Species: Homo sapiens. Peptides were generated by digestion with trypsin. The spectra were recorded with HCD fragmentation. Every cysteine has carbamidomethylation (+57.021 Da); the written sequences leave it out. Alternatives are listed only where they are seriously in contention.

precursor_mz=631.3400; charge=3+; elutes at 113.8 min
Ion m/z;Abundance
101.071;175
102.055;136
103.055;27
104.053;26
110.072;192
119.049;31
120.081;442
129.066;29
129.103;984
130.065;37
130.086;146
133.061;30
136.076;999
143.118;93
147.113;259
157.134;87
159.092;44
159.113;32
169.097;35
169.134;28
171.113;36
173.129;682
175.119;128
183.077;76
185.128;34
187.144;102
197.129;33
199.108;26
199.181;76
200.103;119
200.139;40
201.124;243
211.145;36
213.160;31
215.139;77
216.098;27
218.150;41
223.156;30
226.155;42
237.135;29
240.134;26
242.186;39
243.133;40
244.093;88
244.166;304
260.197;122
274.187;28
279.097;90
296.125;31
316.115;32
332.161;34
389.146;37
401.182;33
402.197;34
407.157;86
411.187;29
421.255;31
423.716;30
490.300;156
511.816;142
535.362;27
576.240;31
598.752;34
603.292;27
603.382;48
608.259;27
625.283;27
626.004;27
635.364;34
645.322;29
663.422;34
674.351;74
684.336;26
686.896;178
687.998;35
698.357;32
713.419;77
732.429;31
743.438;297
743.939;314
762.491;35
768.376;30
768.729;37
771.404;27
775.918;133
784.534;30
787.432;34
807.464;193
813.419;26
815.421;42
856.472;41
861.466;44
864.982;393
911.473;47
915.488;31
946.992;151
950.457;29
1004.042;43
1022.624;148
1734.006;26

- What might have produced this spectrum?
  YN[+0.9840]QLLRIEEELGSKAK, 99%

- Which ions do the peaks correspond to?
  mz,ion
136.076,immonium Y
129.103,y1-H2O
864.982,y15++
743.939,y13++ M+1
743.438,y13++
147.113,y1
201.124,y2-NH3
807.464,y14++
686.896,y12++
101.071,immonium Q
490.300,y5
130.086,y1-NH3
102.055,immonium E
279.097,b2
407.157,b3
603.382,y6
861.466,y8
218.150,y2
856.472,y15-NH3++
200.139,y2-H2O
389.146,b3-H2O
732.429,y7
645.322,b10++